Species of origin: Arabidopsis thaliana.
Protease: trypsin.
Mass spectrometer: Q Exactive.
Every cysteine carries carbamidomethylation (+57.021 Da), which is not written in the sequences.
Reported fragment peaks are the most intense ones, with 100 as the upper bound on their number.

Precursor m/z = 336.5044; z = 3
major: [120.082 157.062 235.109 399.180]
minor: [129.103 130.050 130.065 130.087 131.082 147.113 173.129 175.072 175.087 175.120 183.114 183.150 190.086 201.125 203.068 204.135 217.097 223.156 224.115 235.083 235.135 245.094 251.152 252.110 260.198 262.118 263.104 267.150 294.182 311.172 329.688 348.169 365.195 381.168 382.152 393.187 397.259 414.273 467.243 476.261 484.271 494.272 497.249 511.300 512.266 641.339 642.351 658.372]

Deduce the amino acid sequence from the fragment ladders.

Neutral precursor mass: 1006.491 Da, from m/z 336.5044 at charge 3+.

In the y series, reading runs from the C-terminus and begins at water plus a proton (19.018):
y1 147.113: +128.095 = K
y2 260.198: +113.085 = L/I
y3 397.259: +137.061 = H
y4 511.300: +114.041 = N
y5 658.372: +147.072 = F
From the last y ion to the whole peptide (MH+): 349.13 = a mass that would fit W + Y

From these steps alone: {349.13}FNHLK. Read L as L or I.

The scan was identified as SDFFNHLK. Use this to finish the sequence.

The gap of 349.13 is SDF, calculated 349.127.
Whole peptide: calculated 1006.487 Da, measured 1006.491.

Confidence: 99%
Fragment assignments:
immonium F	120.082
y1-H2O	129.103
y1-NH3	130.087
y1	147.113
a2	175.072
b2	203.068
HL-CO internal	223.156
NH-CO internal	224.115
DF-CO internal	235.109
HL internal	251.152
NH internal	252.110
y2	260.198
FN internal	262.118
DF internal	263.104
y5++	329.688
NHL internal	365.195
y3	397.259
FNH internal	399.180
y4-NH3	494.272
y4	511.300
FNHL internal	512.266
y5-NH3	641.339
y5	658.372